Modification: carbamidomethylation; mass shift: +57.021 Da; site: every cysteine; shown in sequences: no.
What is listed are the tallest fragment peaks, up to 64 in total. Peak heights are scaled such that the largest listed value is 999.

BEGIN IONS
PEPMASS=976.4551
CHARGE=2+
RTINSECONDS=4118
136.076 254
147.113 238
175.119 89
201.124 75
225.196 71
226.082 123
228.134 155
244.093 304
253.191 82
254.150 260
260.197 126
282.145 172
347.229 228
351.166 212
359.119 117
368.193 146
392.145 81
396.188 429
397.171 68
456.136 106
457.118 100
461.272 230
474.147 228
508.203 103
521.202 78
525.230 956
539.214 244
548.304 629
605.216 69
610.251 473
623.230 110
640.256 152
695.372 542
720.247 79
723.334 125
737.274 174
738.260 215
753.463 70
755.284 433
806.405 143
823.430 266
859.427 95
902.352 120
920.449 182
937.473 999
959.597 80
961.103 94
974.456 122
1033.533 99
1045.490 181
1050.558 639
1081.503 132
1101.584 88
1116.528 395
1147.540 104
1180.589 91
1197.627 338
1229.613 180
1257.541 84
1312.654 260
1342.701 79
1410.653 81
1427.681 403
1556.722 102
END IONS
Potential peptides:
1) [Gln->pyro-Glu]-QGINEDDFLNQFSNSLK [firm, 99%]
Chemical formula: C85H126N22O31 | Monoisotopic mass: 1950.8959 Da | Matched intensity: 73% | Protein: Slr6012 protein (slr6012, Q6YRT3) | Residues: 377-393 | Taxon: Synechocystis sp. | Precursor neutral mass: 1950.896 Da
Fragment matches: y1 (147.11), int. SL (201.12), int. NE-H2O (226.08), int. IN (228.13), int. NE (244.09), a3 (254.15), y2 (260.20), b3 (282.15), y3 (347.23), int. NED (359.12), a4 (368.19), b4 (396.19), y4 (461.27), int. NEDD (474.15), b5-NH3 (508.20), b5 (525.23), y5 (548.30), b6-NH3 (623.23), b6 (640.26), y6 (695.37), b7-H2O (737.27), b7-NH3 (738.26), b7 (755.28), y7-NH3 (806.41), y7 (823.43), b8 (902.35), y8-NH3 (920.45), y8 (937.47), y9-NH3 (1033.53), y9 (1050.56), y10-NH3 (1180.59), y10 (1197.63), b11 (1257.54), y11 (1312.65), y12-NH3 (1410.65), y12 (1427.68), y13 (1556.72)

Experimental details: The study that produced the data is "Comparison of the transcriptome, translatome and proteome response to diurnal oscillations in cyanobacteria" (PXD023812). The sample is from Synechocystis sp. PCC 6803 substr. GT-I. Sample conditions: strain: PCC 6803 substrain GT-I; material: cells; medium: BG-11; setting: turbidostat photobioreactor, artificial day-night light regime, 7% CO2. Digestion protease: trypsin. How were the spectra acquired? On Q Exactive HF, using HCD.